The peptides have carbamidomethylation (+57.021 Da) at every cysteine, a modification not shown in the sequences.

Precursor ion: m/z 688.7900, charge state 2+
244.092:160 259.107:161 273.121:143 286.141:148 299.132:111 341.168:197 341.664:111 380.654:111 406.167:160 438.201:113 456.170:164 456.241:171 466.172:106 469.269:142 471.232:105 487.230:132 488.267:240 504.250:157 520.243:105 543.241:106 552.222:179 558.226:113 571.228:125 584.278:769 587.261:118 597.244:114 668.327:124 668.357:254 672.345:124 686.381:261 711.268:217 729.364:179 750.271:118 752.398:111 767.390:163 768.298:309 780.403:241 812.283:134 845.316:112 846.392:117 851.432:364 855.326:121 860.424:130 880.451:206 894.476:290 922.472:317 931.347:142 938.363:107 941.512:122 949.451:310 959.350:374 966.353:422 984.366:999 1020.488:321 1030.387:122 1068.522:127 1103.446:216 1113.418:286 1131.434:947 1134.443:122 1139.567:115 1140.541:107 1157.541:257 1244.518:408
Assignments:
* 504.25 = y4-H2O
* 711.27 = b7
* 768.30 = b8
* 855.33 = b9
* 966.35 = b10-H2O
* 984.37 = b10
* 1103.45 = a11
* 1113.42 = b11-H2O
* 1131.43 = b11
* 1244.52 = b12
Ranking:
- TANDGDHGSEFLN | 99%
Precursor error: +1.0 ppm
Explained intensity: 30%
Order not shown by the fragments: T1-H7

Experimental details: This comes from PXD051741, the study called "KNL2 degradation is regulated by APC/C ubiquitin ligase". Organism(s): Arabidopsis thaliana. Sample details: extract: IgG bead affinity purification, in-gel tryptic digest. The protease used was trypsin. Mass spectrometer: maXis.